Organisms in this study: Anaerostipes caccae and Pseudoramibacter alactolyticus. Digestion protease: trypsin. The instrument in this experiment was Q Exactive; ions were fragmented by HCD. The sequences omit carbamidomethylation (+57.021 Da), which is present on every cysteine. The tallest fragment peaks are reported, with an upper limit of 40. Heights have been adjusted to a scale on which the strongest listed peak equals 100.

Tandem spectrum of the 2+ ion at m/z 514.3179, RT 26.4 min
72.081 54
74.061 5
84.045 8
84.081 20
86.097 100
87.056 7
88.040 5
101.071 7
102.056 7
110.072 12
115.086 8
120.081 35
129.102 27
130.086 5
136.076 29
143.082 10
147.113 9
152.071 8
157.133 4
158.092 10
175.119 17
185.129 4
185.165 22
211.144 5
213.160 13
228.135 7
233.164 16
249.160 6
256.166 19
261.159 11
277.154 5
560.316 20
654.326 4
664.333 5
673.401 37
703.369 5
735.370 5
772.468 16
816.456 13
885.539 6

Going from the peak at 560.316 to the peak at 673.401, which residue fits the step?
With a residue mass of 113.084, leucine or isoleucine (L/I) matches the gap of 113.085.

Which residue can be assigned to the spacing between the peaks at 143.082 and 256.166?
Observed difference: 113.084. Matching residue: leucine or isoleucine (L/I). Residue mass: 113.084.

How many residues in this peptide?
It has 10 residues.

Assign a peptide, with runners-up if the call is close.
AALVLSQAVR
Match confidence: 99%

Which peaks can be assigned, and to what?
y1	175.119
y5	560.316
y6	673.401
y7	772.468
b2	143.082
b3	256.166
y1-NH3	158.092
a2	115.086
int. AL-CO	157.133
int. AL	185.129
int. LV-CO	185.165
int. LV	213.160
Imm-V	72.081
Imm-Q-NH3	84.045
Imm-L/I	86.097
Imm-Q	101.071